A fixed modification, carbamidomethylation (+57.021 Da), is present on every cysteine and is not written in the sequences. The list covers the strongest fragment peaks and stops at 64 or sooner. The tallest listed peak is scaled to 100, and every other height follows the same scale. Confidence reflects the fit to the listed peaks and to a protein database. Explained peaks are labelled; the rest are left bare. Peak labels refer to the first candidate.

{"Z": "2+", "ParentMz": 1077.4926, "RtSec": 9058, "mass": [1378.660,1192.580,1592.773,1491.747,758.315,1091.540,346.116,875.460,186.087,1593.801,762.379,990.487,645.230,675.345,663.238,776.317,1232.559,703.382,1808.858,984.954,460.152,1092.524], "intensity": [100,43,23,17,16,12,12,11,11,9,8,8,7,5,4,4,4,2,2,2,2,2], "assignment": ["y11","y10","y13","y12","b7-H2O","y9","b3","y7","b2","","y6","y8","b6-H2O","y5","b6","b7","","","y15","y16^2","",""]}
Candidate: GQCSETIWTTDLSHEYVK [confident, 99%]
PTMs: only the fixed ones; Molecular formula: C93H140N24O33S; Calculated mass: 2152.9735 Da; Backbone bonds with an ion: 11 of 17; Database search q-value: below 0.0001; Measured neutral mass: 2152.971 Da; Order not shown by the fragments: G1-Q2, S4-E5, H14-K18

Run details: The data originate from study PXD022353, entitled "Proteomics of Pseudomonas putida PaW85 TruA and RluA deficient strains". Biological source: Pseudomonas putida KT2440. Recorded for this sample: strain: PaW85 (KT2440 isogenic); material: whole cells; genotype: wild type; medium: M9 glucose + casamino acids; time: mid-log phase. Protein digestion was performed with trypsin. Analysis was carried out on LTQ Orbitrap XL.